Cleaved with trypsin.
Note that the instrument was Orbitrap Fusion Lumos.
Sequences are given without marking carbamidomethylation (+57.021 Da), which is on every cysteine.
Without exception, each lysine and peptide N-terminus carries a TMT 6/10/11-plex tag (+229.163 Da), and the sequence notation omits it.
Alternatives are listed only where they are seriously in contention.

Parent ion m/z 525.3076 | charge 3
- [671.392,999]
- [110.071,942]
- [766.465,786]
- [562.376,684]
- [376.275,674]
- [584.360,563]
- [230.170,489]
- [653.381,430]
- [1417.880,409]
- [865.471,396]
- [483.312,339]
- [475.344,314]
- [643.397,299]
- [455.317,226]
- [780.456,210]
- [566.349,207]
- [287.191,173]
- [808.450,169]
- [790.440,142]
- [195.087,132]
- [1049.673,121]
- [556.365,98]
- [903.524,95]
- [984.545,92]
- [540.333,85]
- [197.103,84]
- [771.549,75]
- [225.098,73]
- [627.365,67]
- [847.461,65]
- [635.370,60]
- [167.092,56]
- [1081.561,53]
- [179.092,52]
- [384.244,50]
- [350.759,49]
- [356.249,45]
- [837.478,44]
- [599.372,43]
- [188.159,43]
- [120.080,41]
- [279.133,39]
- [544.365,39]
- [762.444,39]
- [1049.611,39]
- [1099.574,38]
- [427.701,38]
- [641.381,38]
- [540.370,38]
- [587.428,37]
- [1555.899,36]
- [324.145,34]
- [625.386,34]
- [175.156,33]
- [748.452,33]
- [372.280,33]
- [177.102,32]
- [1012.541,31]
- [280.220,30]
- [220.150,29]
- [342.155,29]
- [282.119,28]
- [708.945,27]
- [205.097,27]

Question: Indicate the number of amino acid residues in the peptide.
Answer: Residue count: 11.

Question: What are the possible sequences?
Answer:
1. GPVTSHGFSVK, 0.99

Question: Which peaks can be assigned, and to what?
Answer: b5 = 671.392 | imm H = 110.071 | y5 = 766.465 | y3 = 562.376 | y1 = 376.275 | b4 = 584.360 | cleaved tag = 230.170 | b5-H2O = 653.381 | b7 = 865.471 | b3 = 483.312 | y2 = 475.344 | a5 = 643.397 | a3 = 455.317 | a6 = 780.456 | b4-H2O = 566.349 | b1 = 287.191 | b6 = 808.450 | b6-H2O = 790.440 | int. HG = 195.087 | a4 = 556.365 | y6 = 903.524 | a8 = 984.545 | int. SH-CO = 197.103 | int. SH = 225.098 | b7-H2O = 847.461 | int. HG-CO = 167.092 | b9-H2O = 1081.561 | b2 = 384.244 | a2 = 356.249 | a7 = 837.478 | imm F = 120.080 | y3-H2O = 544.365 | b9 = 1099.574 | y5-H2O = 748.452 | int. GF-CO = 177.102 | b8 = 1012.541 | int. HGF = 342.155 | int. SHG = 282.119 | int. GF = 205.097

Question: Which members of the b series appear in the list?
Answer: b1, b2, b3, b4, b5, b6, b7, b8 and b9.